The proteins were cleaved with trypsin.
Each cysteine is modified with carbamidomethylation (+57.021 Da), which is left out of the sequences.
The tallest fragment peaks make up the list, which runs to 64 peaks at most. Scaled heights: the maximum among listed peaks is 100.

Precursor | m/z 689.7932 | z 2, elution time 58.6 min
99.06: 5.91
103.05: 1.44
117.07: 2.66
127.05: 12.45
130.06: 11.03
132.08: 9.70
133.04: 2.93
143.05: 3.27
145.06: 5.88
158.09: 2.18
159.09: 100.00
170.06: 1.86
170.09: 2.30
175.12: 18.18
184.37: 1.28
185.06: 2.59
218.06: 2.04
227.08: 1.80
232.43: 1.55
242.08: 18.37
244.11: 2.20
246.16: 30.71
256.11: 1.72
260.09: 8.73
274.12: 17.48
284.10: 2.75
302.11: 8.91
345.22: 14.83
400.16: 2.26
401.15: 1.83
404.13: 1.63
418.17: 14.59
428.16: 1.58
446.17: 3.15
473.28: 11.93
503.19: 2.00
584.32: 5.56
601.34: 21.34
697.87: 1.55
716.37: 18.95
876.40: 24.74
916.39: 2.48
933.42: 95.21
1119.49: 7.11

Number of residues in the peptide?
12 amino acid residues.

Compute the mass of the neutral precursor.
1377.572 Da, found by subtracting 1.00728 from the m/z and multiplying the difference by 2.

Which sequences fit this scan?
GSDWGCDQQVAR (0.99)

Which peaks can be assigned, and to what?
immonium W	159.09
y8	933.42
y2	246.16
y7	876.40
y5	601.34
y6	716.37
b3-H2O	242.08
y1	175.12
int(DW-CO)	274.12
y3	345.22
a4	418.17
b2-H2O	127.05
y4	473.28
int(DW)	302.11
b3	260.09
y9	1119.49
b2	145.06
y5-NH3	584.32
b4	446.17
immonium C(cam)	133.04
a2	117.07
y8-NH3	916.39
int(WG)	244.11
y1-NH3	158.09
int(GC)	218.06
b5	503.19
b4-H2O	428.16

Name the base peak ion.
For m/z 159.09, the assignment is immonium W: the immonium ion of tryptophan.

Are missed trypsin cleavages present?
No missed cleavages.